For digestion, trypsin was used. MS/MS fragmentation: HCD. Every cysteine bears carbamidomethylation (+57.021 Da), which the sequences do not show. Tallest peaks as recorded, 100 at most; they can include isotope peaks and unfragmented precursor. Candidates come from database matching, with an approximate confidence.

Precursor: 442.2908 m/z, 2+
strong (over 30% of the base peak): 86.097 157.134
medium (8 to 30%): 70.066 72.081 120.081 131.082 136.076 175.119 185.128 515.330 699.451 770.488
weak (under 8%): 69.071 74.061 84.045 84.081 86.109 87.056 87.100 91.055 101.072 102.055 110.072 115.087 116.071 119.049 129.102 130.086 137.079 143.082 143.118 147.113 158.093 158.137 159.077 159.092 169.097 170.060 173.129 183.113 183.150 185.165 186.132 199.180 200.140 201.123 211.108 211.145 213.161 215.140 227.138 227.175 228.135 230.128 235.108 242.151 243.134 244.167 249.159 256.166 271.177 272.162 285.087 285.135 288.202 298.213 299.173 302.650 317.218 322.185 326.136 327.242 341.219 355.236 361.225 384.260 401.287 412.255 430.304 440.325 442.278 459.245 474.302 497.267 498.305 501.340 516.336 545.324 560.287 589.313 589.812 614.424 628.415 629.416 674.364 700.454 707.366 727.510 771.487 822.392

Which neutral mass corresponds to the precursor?
In daltons, 882.567, from (m/z − 1.00728) × 2.

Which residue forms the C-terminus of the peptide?
Arginine, i.e. R.

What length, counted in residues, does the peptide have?
Residues: 8.

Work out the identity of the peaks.
86.097 [immonium L/I], 87.056 [immonium N], 87.100 [immonium L/I M+1], 115.087 [internal-AA-CO], 143.082 [internal-AA], 157.134 [a2], 158.093 [y1-NH3], 158.137 [a2 M+1], 175.119 [y1], 185.128 [b2], 186.132 [b2 M+1], 199.180 [internal-LL-CO], 200.140 [internal-LN-CO], 227.175 [internal-LL], 228.135 [internal-LN], 256.166 [b3], 271.177 [y2-NH3], 288.202 [y2], 299.173 [internal-ALN], 341.219 [internal-LNL], 384.260 [y3-NH3], 401.287 [y3], 412.255 [internal-ALNL], 498.305 [y4-NH3], 515.330 [y4], 516.336 [y4 M+1], 628.415 [y5], 629.416 [y5 M+1], 699.451 [y6], 700.454 [y6 M+1], 770.488 [y7], 771.487 [y7 M+1]

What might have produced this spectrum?
LAALNLLR
ID confidence: 0.99

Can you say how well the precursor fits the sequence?
That is an error of +2.2 ppm, since the calculated m/z is 442.2898.